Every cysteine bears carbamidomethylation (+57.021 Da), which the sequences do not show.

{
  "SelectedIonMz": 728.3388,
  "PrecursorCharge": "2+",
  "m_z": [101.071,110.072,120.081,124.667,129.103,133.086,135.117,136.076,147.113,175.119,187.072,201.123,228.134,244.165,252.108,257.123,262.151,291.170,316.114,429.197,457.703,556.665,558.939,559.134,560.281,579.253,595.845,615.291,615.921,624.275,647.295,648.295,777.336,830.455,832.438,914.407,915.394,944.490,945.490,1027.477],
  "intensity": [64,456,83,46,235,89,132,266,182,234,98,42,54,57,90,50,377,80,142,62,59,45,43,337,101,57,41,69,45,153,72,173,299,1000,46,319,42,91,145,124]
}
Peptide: ADELLHEAAEDSR
Chance of being right: 99%
Modified residues: none; Theoretical neutral mass: 1454.6638 Da; Mass error: -0.5 ppm; Intensity explained: 38%; Backbone bonds with an ion: 8 of 12; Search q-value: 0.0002; Protein match: Nucleoporin (Tb07.22O10.260, Q57XP4); Protein positions: 443-455; Protein's organism: Trypanosoma brucei; Residues whose order the peaks leave open: A1-D2, A8-D11
Peak annotations:
110.07,immonium H
175.12,y1
187.07,b2
262.15,y2
316.11,b3
429.20,b4
457.70,y8²⁺
648.30,y6
777.34,y7
914.41,y8
1027.48,y9

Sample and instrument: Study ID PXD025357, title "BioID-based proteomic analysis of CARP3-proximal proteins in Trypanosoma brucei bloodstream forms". Sample organism: Trypanosoma brucei. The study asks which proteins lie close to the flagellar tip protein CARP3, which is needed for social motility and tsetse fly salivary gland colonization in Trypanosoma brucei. The sample: material: cells; time: bloodstream form. Enzyme: trypsin. The peptides were measured on Q Exactive. Fragments with a clear isotope pattern were recalculated as singly charged ions.